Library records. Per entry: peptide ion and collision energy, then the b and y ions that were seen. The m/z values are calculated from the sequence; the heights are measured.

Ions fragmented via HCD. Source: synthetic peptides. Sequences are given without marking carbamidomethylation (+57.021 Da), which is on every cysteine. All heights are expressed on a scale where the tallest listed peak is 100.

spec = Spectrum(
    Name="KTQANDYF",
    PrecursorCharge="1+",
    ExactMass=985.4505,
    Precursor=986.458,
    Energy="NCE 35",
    m_z=np.array([166.086, 230.150, 329.150, 358.208, 429.246, 543.289, 658.315, 821.379]),
    rel=np.array([7, 18, 22, 31, 44, 32, 100, 32]),
    ion=["y(1)", "b(2)", "y(2)", "b(3)", "b(4)", "b(5)", "b(6)", "b(7)"]
)

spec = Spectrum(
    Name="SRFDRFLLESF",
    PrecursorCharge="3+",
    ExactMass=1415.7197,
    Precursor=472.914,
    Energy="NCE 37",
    m_z=np.array([166.086, 244.140, 253.118, 331.672, 391.209, 405.206, 461.748, 506.236, 518.290, 582.812, 608.329, 626.328, 922.489, 1035.573]),
    rel=np.array([100, 6, 27, 31, 15, 19, 52, 17, 41, 71, 2, 10, 4, 1]),
    ion=["y(1)", "b(2)", "y(2)", "b(5)^2", "b(3)", "b(6)^2", "b(7)^2", "b(4)", "b(8)^2", "b(9)^2", "y(5)", "b(10)^2", "b(7)", "b(8)"]
)

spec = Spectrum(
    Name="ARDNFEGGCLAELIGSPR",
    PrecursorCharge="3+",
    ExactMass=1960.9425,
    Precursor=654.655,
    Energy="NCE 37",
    m_z=np.array([175.119, 228.146, 265.158, 272.172, 343.172, 359.204, 367.167, 386.222, 395.678, 416.225, 424.188, 457.215, 504.204, 529.309, 560.746, 604.284, 642.393, 733.326, 771.436, 790.348, 842.473, 847.369, 955.557, 1007.400, 1115.588, 1120.484, 1191.521, 1320.564, 1433.648]),
    rel=np.array([14, 2, 2, 16, 3, 16, 2, 3, 2, 100, 3, 6, 3, 75, 2, 11, 46, 28, 45, 8, 45, 25, 10, 37, 1, 8, 8, 16, 3]),
    ion=["y(1)", "b(2)", "y(5)^2", "y(2)", "b(3)", "y(3)", "b(6)^2", "y(7)^2", "b(7)^2", "y(4)", "b(8)^2", "b(4)", "b(9)^2", "y(5)", "b(10)^2", "b(5)", "y(6)", "b(6)", "y(7)", "b(7)", "y(8)", "b(8)", "y(9)", "b(9)", "y(10)", "b(10)", "b(11)", "b(12)", "b(13)"]
)

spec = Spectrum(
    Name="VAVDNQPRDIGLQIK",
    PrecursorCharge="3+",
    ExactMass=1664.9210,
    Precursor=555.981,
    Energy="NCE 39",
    m_z=np.array([147.113, 171.113, 260.197, 270.181, 385.208, 388.255, 498.249, 501.340, 520.317, 554.791, 558.361, 641.367, 671.445, 698.881, 724.362, 748.415, 783.934, 995.490, 1039.626, 1108.575, 1281.727, 1396.754]),
    rel=np.array([78, 100, 52, 2, 2, 9, 2, 3, 9, 2, 11, 33, 11, 24, 2, 23, 21, 31, 26, 39, 5, 3]),
    ion=["y(1)", "b(2)", "y(2)", "b(3)", "b(4)", "y(3)", "b(9)^2", "y(4)", "y(9)^2", "b(10)^2", "y(5)", "y(11)^2", "y(6)", "y(12)^2", "b(7)", "y(13)^2", "y(14)^2", "b(9)", "y(9)", "b(10)", "y(11)", "y(12)"]
)

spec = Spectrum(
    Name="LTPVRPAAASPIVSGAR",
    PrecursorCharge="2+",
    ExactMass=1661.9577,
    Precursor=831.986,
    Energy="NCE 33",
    m_z=np.array([175.119, 215.139, 303.178, 390.210, 482.782, 531.309, 548.809, 567.361, 626.860, 637.385, 699.415, 724.920, 786.447, 806.488, 857.484, 928.521, 964.557, 999.558, 1096.611, 1174.694, 1273.763, 1360.795, 1488.853]),
    rel=np.array([34, 17, 3, 5, 3, 4, 3, 33, 5, 3, 9, 26, 8, 2, 11, 9, 12, 5, 100, 7, 8, 3, 8]),
    ion=["y(1)", "b(2)", "y(3)", "y(4)", "b(10)^2", "b(11)^2", "y(12)^2", "b(5)", "y(13)^2", "b(13)^2", "y(7)", "y(15)^2", "y(8)", "b(8)", "y(9)", "y(10)", "b(10)", "y(11)", "y(12)", "b(12)", "b(13)", "b(14)", "b(16)"]
)

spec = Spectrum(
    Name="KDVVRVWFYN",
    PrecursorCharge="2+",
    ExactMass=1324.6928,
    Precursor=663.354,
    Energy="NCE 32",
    m_z=np.array([244.129, 343.198, 442.266, 884.441, 983.510, 1082.578, 1197.605]),
    rel=np.array([28, 36, 26, 100, 69, 41, 43]),
    ion=["b(2)", "b(3)", "b(4)", "y(6)", "y(7)", "y(8)", "y(9)"]
)

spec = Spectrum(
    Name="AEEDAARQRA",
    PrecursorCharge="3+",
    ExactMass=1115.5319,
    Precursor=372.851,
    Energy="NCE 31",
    m_z=np.array([201.087, 246.156, 265.662, 301.180, 336.699, 374.215, 394.212, 458.733, 514.249, 523.255]),
    rel=np.array([17, 5, 5, 57, 92, 15, 35, 100, 24, 66]),
    ion=["b(2)", "y(2)", "y(4)^2", "y(5)^2", "y(6)^2", "y(3)", "y(7)^2", "y(8)^2", "b(9)^2", "y(9)^2"]
)

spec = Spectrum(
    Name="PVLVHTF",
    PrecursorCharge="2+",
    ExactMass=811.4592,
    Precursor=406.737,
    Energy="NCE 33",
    m_z=np.array([166.086, 197.128, 267.134, 273.674, 310.213, 404.193, 409.281, 616.345, 715.414]),
    rel=np.array([100, 64, 37, 30, 49, 70, 21, 21, 19]),
    ion=["y(1)", "b(2)", "y(2)", "b(5)^2", "b(3)", "y(3)", "b(4)", "y(5)", "y(6)"]
)